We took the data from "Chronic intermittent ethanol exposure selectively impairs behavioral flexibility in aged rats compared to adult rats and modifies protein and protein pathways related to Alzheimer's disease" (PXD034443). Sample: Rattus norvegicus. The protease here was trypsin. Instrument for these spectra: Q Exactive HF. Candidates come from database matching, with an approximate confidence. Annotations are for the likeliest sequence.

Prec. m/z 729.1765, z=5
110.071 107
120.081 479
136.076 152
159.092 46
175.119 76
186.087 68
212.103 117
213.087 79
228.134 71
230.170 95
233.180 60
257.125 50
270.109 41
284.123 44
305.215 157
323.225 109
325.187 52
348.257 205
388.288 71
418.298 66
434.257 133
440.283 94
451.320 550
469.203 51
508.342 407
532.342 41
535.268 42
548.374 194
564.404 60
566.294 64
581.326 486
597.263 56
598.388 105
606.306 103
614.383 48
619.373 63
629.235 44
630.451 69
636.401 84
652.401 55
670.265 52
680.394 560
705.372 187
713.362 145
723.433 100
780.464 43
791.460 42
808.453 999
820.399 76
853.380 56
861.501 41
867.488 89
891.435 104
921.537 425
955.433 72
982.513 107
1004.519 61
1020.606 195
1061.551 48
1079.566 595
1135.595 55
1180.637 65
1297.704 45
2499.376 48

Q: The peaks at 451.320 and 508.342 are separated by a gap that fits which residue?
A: Observed 57.022, residue mass 57.021, matched to glycine (G).

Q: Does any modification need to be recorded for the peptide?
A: Yes, specifically a TMTpro tag on the N-terminus, carbamidomethylation on C7, deamidation on N23 and a TMTpro tag on K29.

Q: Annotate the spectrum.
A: {"120.081": "imm(F)", "186.087": "GQ internal", "212.103": "NP internal", "213.087": "PD internal", "228.134": "VQ internal", "257.125": "QQ internal", "270.109": "PN[+0.9840]G internal", "284.123": "PDA internal", "305.215": "cleaved tag", "325.187": "LNP internal", "434.257": "b1", "451.320": "y1", "469.203": "PDAGQ internal", "508.342": "y2", "581.326": "b2", "597.263": "PDAGQQ internal", "619.373": "y3-NH3", "636.401": "y3", "652.401": "a3", "680.394": "b3", "723.433": "y4", "808.453": "b4", "867.488": "y6", "921.537": "b5", "982.513": "y7", "1020.606": "b6", "1061.551": "y18^2", "1079.566": "y8", "1180.637": "b7"}

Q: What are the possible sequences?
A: {"[+304.2071]-EFVQLVC[+57.0215]PDAGQQAGQVGFLNPN[+0.9840]GSSQGK[+304.2071]": "98%"}

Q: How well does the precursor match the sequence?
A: Calculation gives m/z 729.1761, hence an error of +0.6 ppm.

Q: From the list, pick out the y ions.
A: y1, y2, y3, y4, y6, y7, y8 and y18.

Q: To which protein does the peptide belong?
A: Nuclear factor 1 A-type (Nfia, P09414), residues 398 to 426 (other genes whose proteins hold it: 1).

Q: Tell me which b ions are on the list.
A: b1, b2, b3, b4, b5, b6 and b7.